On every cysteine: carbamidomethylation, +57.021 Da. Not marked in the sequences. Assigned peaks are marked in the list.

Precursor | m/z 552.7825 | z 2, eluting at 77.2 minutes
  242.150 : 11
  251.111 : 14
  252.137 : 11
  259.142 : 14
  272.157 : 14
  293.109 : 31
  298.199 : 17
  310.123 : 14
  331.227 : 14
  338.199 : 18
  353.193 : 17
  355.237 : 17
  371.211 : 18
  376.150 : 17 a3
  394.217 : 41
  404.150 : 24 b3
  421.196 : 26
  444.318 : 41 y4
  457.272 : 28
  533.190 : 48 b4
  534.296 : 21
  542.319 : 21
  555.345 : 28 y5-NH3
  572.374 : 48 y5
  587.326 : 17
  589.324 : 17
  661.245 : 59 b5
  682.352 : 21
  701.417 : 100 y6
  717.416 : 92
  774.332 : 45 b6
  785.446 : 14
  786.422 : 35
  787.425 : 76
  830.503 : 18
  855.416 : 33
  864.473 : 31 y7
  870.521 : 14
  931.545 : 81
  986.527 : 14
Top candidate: [-17.0265]-QEYEQLIAK
Chance of being right: 99%
Alternatives: none close
Modified residues: cyclisation to pyroglutamate on the N-terminus
Monoisotopic mass: 1103.5499 Da
Precursor error: +0.5 ppm
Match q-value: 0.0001
Order not fixed by the main ion series: Q1-E2, I7-K9

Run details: The sample analysed here came from Arabidopsis thaliana. Sample conditions: genotype: wild type; material: leaf; treatment: abscisic acid; time: 3 h; medium: soil; extract: persulfidated proteins (tag-switch, streptavidin enrichment). The proteins underwent trypsin digestion. What were the spectra measured on? TripleTOF 5600.